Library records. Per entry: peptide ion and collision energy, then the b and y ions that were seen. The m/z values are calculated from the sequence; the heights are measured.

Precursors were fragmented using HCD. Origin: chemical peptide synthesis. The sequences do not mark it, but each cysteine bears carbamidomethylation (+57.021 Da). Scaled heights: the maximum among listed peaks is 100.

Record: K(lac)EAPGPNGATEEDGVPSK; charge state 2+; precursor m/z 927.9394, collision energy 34
147.113, 12 y1
234.145, 9 y2
330.166, 32 b2
331.198, 100 y3
401.203, 49 b3
487.287, 11 y5
555.277, 3 b5
602.314, 5 y6
650.804, 8 y13++
679.315, 4 y14++
727.842, 31 y15++
763.360, 9 y16++
860.400, 4 y8
961.447, 8 y9
1032.484, 3 y10
1089.506, 8 y11
1300.602, 4 y13
1357.623, 7 y14
1454.676, 26 y15
1525.713, 5 y16

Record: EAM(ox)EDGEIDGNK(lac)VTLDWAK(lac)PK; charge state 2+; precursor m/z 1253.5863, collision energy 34
147.113, 19 y1
201.087, 7 b2
244.166, 100 y2
348.122, 22 b3
444.282, 60 y3
477.165, 5 b4
515.319, 20 y4
592.192, 4 b5
649.213, 5 b6
701.398, 53 y5
778.256, 10 b7
816.425, 31 y6
891.340, 4 b8
929.509, 14 y7
1030.557, 45 y8
1129.625, 25 y9
1329.741, 6 y10
1443.784, 3 y11
1500.806, 15 y12
1615.833, 18 y13
1728.917, 7 y14

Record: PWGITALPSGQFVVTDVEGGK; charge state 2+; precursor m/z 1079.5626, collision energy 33
147.113, 13 y1
261.156, 18 y3
284.139, 47 b2
341.161, 80 b3
390.198, 13 y4
454.245, 32 b4
489.267, 14 y5
555.293, 11 b5
604.294, 13 y6
626.330, 41 b6
705.341, 33 y7
739.414, 20 b7
766.901, 3 y15++
804.410, 29 y8
903.478, 12 y9
1050.547, 8 y10
1178.605, 4 y11
1235.627, 6 y12
1322.659, 7 y13
1354.715, 4 b13
1419.711, 100 y14
1532.796, 13 y15
1603.833, 8 y16
1704.880, 10 y17
1874.986, 5 y19

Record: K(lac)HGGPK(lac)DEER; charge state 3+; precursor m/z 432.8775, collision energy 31
169.595, 1 b2++
175.119, 34 y1
226.616, 2 b4++
274.619, 2 y4++
275.143, 2 b5++
304.162, 34 y2
338.182, 35 b2
374.677, 1 y5++
375.201, 11 b6++
395.204, 8 b3
423.204, 18 y6++
433.204, 63 y3
451.714, 1 y7++
452.225, 40 b4
480.225, 1 y8++
548.231, 100 y4
548.755, 1 y9++
748.347, 15 y5
749.394, 9 b6
845.400, 1 y6
864.421, 1 b7
902.421, 1 y7
959.443, 1 y8
1122.506, 1 b9

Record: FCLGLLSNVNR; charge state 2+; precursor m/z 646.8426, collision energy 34
175.119, 100 y1
289.162, 5 y2
295.156, 10 y5++
308.106, 34 b2
388.230, 3 y3
478.212, 3 b4
502.273, 5 y4
589.305, 33 y5
702.389, 36 y6
815.473, 9 y7
872.495, 63 y8
985.579, 53 y9
1145.609, 5 y10

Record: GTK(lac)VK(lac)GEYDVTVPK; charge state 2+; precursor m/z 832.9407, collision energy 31
147.113, 17 y1
159.076, 4 b2
244.166, 100 y2
343.234, 11 y3
359.193, 61 b3
411.224, 1 y7++
444.282, 28 y4
458.261, 16 b4
543.350, 6 y5
604.314, 4 y10++
658.377, 19 y6
715.398, 1 b6
753.906, 5 y12++
821.440, 7 y7
844.441, 1 b7
950.483, 8 y8
1007.504, 37 y9
1122.531, 1 b9
1207.620, 30 y10
1221.600, 2 b10
1306.689, 12 y11
1322.647, 1 b11

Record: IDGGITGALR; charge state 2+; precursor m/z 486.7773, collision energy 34
175.119, 100 y1
229.118, 44 b2
288.203, 15 y2
343.161, 3 b4
416.262, 7 y4
517.309, 20 y5
630.393, 3 y6
687.415, 3 y7
744.436, 28 y8
859.463, 27 y9

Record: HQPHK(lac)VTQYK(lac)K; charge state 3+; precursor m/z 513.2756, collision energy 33
147.113, 73 y1
250.622, 9 b4++
266.125, 75 b2
347.229, 58 y2
350.680, 100 b5++
363.178, 7 b3
400.214, 21 b6++
500.236, 38 b4
510.292, 43 y3
588.325, 19 y8++
596.299, 10 b9++
636.851, 20 y9++
638.351, 11 y4
696.357, 27 b10++
700.353, 13 b5
739.398, 74 y5
799.421, 9 b6
838.467, 38 y6
1038.583, 25 y7

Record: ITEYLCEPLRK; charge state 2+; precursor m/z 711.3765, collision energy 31
147.113, 34 y1
215.139, 58 b2
303.214, 7 y2
344.182, 36 b3
401.716, 9 y6++
513.351, 69 y4
539.789, 13 y8++
604.311, 5 y9++
638.324, 15 b10++
642.393, 12 y5
654.834, 15 y10++
802.424, 100 y6
915.508, 42 y7
1078.571, 37 y8
1119.539, 5 b9
1207.614, 20 y9
1308.662, 11 y10

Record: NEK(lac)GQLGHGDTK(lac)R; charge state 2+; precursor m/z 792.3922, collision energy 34
175.119, 50 y1
244.093, 13 b2
375.235, 5 y2
393.199, 5 y6++
444.209, 43 b3
476.283, 49 y3
478.251, 5 y8++
497.241, 5 b9++
501.230, 12 b4
570.791, 13 y10++
591.310, 10 y4
629.289, 9 b5
648.331, 54 y5
670.849, 25 y11++
785.390, 37 y6
842.411, 100 y7
936.453, 7 b8
955.496, 57 y8
993.475, 3 b9
1083.554, 12 y9
1108.502, 7 b10
1140.576, 89 y10
1340.692, 25 y11

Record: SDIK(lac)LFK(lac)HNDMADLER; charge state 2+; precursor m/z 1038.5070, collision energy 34
175.119, 86 y1
304.162, 27 y2
316.150, 23 b3
417.246, 100 y3
516.266, 62 b4
629.350, 18 b5
734.350, 42 y6
963.420, 70 y8
1100.479, 75 y9
1300.595, 35 y10
1447.663, 35 y11
1560.748, 27 y12

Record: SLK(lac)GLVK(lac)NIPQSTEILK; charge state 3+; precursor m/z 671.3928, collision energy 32
147.113, 11 y1
187.144, 4 y3++
201.123, 17 b2
260.197, 10 y2
286.176, 1 b5++
373.281, 3 y3
401.239, 14 b3
435.768, 12 b7++
458.261, 43 b4
492.790, 1 b8++
502.324, 2 y4
571.345, 20 b5
603.371, 2 y5
670.413, 25 b6
671.882, 23 y11++
690.403, 10 y6
818.462, 2 y7
820.449, 1 b14++
870.529, 8 b7
915.515, 100 y8
984.572, 13 b8
1028.599, 2 y9
1097.656, 1 b9
1142.642, 3 y10

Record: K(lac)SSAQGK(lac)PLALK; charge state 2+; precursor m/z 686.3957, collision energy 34
147.113, 29 y1
260.197, 17 y2
288.155, 50 b2
316.156, 3 b6++
331.234, 20 y3
375.187, 26 b3
416.214, 4 b7++
446.225, 7 b4
541.371, 100 y5
574.283, 5 b5
631.305, 6 b6
741.487, 7 y6
798.508, 43 y7
831.421, 4 b7
926.567, 19 y8
997.604, 24 y9
1084.636, 55 y10
1171.668, 35 y11